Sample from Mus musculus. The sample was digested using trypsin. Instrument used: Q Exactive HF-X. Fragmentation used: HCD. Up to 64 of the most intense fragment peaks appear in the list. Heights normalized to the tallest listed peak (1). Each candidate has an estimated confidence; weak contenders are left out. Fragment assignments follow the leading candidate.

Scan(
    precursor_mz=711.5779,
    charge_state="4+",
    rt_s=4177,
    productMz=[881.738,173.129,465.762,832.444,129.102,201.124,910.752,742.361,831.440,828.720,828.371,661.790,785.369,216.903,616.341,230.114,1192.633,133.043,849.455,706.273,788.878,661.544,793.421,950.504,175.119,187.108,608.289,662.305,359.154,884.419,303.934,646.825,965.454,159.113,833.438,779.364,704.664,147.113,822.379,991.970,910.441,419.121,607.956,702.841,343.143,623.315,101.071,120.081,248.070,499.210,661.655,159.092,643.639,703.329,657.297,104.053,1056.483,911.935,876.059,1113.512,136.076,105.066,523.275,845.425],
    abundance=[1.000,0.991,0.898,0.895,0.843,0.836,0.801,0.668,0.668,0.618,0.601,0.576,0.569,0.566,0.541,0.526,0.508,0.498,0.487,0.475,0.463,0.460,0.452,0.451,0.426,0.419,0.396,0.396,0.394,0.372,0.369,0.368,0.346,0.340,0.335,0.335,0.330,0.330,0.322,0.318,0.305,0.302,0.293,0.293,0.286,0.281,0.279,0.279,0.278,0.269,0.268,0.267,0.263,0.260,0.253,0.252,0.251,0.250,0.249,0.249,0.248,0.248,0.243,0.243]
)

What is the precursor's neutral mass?
2842.282 Da = 4 × (m/z − 1.00728).

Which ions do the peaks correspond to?
| m/z | ion |
|---|---|
| 101.071 | imm. Q |
| 133.043 | imm. C(cam) |
| 159.092 | imm. W |
| 173.129 | a2+ |
| 175.119 | y1+ |
| 201.124 | b2+ |
| 343.143 | b3-H2O+ |
| 419.121 | int C(cam)EE |
| 465.762 | y7++ |
| 523.275 | y8++ |
| 616.341 | y5+ |
| 623.315 | y10++ |
| 661.655 | y16+++ |
| 704.664 | y17+++ |
| 742.361 | y18+++ |
| 785.369 | y19+++ |
| 828.371 | y20+++ |
| 881.738 | y21+++ |
| 884.419 | y14++ |
| 910.752 | y22+++ |
| 991.970 | y16++ |
| 1056.483 | y17++ |

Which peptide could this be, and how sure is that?
1) LSC(cam)EELESQHQQEAEDWKQELAR - 99%

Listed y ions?
y1, y5, y7, y8, y10, y14, y16, y17, y18, y19, y20, y21 and y22.

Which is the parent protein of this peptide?
GRIP and coiled-coil domain-containing protein 1 (Gcc1, Q9D4H2), residues 536 to 558.

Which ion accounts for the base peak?
m/z 881.738 is assigned as y21+++, that is, the last 21 residues (CEELESQHQQEAEDWKQELAR), charge 3+.

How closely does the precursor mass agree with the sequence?
The calculated value is m/z 711.5780, and the resulting error is -0.1 ppm.